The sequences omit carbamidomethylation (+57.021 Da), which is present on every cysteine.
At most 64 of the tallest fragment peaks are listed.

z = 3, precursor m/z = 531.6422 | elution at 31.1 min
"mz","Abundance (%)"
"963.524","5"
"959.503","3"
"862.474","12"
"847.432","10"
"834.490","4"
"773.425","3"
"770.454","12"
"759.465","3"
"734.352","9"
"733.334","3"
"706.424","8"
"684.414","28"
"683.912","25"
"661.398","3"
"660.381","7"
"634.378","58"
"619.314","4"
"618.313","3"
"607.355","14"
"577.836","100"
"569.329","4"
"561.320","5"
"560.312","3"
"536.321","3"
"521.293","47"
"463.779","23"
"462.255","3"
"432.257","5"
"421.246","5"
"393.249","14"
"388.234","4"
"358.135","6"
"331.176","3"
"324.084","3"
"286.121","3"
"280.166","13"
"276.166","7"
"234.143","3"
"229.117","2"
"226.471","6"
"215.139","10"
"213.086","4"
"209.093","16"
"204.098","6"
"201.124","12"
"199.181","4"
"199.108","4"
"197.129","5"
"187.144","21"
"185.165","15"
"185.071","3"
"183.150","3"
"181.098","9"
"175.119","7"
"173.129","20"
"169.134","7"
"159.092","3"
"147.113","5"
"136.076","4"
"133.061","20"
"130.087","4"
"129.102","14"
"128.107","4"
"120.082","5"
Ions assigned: 169.134 -> internal PV-CO, 173.129 -> internal TV-CO, 175.119 -> y(1), 197.129 -> internal PV, 199.108 -> a(2), 201.124 -> internal TV, 209.093 -> b(2)-H2O, 229.117 -> internal ID, 421.246 -> b(4)-H2O, 432.257 -> y(4), 463.779 -> y(8)++, 521.293 -> y(9)++, 560.312 -> y(5), 577.836 -> y(10)++, 634.378 -> y(11)++, 683.912 -> y(12)++, 684.414 -> y(12)++ isotope, 770.454 -> y(7)
Top candidate: EPVIIDRPIQTVGR (very high, 99%)
Chemical formula: C70H121N21O21; Precursor error: +0.1 ppm; Share of listed intensity explained: 56%; Bonds covered: 9 of 13; Observed mass: 1591.905 Da

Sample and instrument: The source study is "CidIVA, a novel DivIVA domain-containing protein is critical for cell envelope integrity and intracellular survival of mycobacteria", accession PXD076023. Sample details: organism: Mycobacterium smegmatis; material: cell lysate immunoprecipitate; treatment: anti-FLAG pull-down; time: 12 h growth. Enzyme: trypsin. The instrument in this experiment was orbitrap; ions were fragmented by HCD.